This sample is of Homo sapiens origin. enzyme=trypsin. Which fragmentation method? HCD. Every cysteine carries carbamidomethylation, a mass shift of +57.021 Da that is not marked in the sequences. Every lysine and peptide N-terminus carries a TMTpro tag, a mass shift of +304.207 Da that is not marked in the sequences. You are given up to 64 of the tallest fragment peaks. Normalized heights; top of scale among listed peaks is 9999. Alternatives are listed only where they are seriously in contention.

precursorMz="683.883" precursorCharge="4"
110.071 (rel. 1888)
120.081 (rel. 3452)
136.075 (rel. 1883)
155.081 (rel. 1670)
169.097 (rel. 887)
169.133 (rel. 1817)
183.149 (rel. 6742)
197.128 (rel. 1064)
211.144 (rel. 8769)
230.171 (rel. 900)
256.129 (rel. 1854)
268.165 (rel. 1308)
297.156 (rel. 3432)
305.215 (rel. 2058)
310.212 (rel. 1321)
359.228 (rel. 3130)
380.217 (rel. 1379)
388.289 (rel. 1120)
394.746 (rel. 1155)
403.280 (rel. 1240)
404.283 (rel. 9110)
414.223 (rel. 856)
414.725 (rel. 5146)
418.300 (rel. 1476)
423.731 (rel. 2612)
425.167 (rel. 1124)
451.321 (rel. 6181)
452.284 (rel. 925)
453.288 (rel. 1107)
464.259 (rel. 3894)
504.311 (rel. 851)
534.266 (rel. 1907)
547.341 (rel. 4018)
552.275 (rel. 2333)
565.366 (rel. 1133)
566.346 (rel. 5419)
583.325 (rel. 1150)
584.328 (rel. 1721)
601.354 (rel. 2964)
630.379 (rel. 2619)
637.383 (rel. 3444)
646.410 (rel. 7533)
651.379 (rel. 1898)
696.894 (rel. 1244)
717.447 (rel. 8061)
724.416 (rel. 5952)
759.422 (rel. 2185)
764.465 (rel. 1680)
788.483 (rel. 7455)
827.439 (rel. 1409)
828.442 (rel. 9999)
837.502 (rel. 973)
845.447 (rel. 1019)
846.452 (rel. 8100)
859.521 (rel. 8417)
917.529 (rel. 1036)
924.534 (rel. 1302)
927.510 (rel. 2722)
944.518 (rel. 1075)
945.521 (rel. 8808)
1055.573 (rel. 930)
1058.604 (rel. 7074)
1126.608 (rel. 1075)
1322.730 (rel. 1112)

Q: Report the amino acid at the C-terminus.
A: Lysine, written K.

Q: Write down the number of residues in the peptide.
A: 22 amino acid residues.

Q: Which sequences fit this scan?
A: LEVAAAPGTPAQPVAMSLSADK
P(correct): 99%

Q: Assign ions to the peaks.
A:
- 859.521: b6
- 717.447: b4
- 646.410: b3
- 788.483: b5
- 451.321: y1
- 724.416: y4
- 566.346: y2
- 547.341: b2
- 637.383: y3
- 297.156: internal-PAQ
- 552.275: internal-PGTPAQ
- 305.215: whole tag
- 256.129: internal-PGT
- 418.300: b1
- 268.165: internal-PVA
- 924.534: y6
- 1322.730: y10
- 1126.608: y8
- 837.502: y5
- 1055.573: y7